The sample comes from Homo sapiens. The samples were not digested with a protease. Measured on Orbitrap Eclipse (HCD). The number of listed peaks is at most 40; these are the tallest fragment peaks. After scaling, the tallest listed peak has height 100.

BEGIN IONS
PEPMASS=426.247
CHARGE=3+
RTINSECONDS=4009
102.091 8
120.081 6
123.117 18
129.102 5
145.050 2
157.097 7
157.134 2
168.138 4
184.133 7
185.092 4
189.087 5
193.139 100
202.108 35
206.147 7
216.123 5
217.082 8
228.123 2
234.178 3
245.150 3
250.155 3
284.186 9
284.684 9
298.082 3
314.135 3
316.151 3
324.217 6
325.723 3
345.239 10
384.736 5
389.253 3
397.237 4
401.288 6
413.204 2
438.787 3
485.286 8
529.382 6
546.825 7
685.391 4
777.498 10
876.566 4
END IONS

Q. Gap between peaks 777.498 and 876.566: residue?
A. Delta = 99.068; match: valine (V) (residue mass 99.068).

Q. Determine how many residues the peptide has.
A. The peptide is 11 residues long.

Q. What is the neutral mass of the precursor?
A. Applying (m/z − 1.00728) × 3 yields 1275.719 Da.

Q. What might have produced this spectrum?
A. SPSEVFTKIRL 99%

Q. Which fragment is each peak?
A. y6 = 777.498; y9++ = 546.825; a2 = 157.097; immonium F = 120.081; y4 = 529.382; y3 = 401.288; y7 = 876.566; y10+++ = 397.237; b2 = 185.092; y6++ = 389.253; y7++ = 438.787